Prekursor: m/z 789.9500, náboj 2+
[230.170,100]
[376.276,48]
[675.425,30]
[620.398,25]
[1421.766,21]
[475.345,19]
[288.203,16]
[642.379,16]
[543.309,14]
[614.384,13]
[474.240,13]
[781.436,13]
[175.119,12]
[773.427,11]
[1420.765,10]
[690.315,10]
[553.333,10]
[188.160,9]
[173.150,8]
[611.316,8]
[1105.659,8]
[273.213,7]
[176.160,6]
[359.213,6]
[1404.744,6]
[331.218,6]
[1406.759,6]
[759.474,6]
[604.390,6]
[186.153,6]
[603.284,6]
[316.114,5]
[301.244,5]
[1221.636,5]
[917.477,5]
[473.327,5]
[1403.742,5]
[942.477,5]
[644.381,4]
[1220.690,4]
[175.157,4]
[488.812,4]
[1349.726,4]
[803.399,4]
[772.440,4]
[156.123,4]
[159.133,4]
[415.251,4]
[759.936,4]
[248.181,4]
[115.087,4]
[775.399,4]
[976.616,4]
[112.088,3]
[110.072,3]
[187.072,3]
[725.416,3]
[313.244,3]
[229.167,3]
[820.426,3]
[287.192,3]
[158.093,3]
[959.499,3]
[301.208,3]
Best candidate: (tmt)-EDESIRPFK(tmt)
Confidence: 99%
Molecular formula: C65[13C]8H117N15[15N]2O21; Explained intensity: 46%; Backbone bonds with an ion: 7 of 8; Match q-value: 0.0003; Order taken from the database: P7-F8
Labelled peaks: imm. R-NH3 at 112.088, tag ion at 230.170, a1 at 331.218, b1 at 359.213, y1 at 376.276, b2 at 474.240, y6 2+ at 488.812, y7 2+ at 553.333, b3 at 603.284, y3 at 620.398, b4 at 690.315, y4-NH3 at 759.474, precursor-NH3 2+ at 781.436, b5 at 803.399, b6-NH3 at 942.477, b6 at 959.499, y6 at 976.616, y7 at 1105.659, y8 at 1220.690

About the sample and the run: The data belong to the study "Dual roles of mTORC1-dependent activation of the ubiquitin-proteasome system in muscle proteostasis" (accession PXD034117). The sample comes from Mus musculus. Experimental condition: material: skeletal muscle. Proteins were digested with trypsin. Measured on Q Exactive HF.